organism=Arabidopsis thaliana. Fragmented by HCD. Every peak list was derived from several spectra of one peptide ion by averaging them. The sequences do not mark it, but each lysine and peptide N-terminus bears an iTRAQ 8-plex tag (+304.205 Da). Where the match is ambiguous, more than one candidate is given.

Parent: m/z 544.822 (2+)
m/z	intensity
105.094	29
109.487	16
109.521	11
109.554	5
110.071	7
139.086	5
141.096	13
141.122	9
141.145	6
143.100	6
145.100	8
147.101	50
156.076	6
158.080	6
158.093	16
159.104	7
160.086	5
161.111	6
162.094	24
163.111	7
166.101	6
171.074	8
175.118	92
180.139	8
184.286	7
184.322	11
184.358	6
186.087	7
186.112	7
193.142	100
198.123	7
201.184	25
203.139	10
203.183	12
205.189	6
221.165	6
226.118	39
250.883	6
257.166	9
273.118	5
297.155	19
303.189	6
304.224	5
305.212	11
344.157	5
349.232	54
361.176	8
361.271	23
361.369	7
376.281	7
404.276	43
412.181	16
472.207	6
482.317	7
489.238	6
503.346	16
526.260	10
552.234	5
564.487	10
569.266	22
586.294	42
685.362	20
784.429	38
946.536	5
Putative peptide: VVPQADR - 0.99
Modifications: only the fixed ones | Chemical formula: C40[13C]7H81N14[15N]O14 | Monoisotopic mass: 1087.6293 Da | Matched intensity: 33% | Bonds covered: 5 of 6
Peaks accounted for:
y1-NH3 158.093
y1 175.118
y2-NH3 273.118
internal-PQA 297.155
cleaved tag 305.212
y3-NH3 344.157
y3 361.176
a1 376.281
b1 404.276
internal-PQAD 412.181
y4-NH3 472.207
y4 489.238
b2 503.346
y5-NH3 569.266
y5 586.294
y6 685.362